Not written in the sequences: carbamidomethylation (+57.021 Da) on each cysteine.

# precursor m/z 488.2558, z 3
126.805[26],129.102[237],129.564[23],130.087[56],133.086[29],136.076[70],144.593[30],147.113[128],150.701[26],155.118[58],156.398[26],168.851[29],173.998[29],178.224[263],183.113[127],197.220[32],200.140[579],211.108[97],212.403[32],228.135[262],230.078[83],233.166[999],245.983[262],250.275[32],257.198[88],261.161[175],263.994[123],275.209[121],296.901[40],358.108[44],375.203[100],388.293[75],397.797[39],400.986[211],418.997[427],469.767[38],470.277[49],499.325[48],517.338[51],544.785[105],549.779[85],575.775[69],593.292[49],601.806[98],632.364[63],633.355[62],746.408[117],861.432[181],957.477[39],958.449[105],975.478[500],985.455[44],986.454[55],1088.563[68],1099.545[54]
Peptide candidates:
1. FINLNDNDEIKK (99%)
Mods: none
Error: -0.5 ppm
Backbone bonds with an ion: 10 of 11
Observed mass: 1461.746 Da
Labelled peaks: 129.10 -> y1-H2O, 130.09 -> y1-NH3, 147.11 -> y1, 200.14 -> int IN-CO, 228.14 -> int IN, 230.08 -> int ND, 233.17 -> a2, 257.20 -> y2-H2O, 261.16 -> b2, 275.21 -> y2, 375.20 -> b3, 388.29 -> y3, 470.28 -> b4-H2O, 499.33 -> y4-H2O, 517.34 -> y4, 544.79 -> y9^2, 593.29 -> y10-NH3^2, 601.81 -> y10^2, 632.36 -> y5, 746.41 -> y6, 861.43 -> y7, 958.45 -> y8-NH3, 975.48 -> y8, 1088.56 -> y9

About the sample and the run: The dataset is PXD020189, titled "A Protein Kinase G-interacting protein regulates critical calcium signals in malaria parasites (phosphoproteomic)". Organism of origin: Plasmodium berghei ANKA. Experimental condition: strain: ANKA. Peptides were produced with trypsin as the protease. Acquired on Orbitrap Fusion Lumos.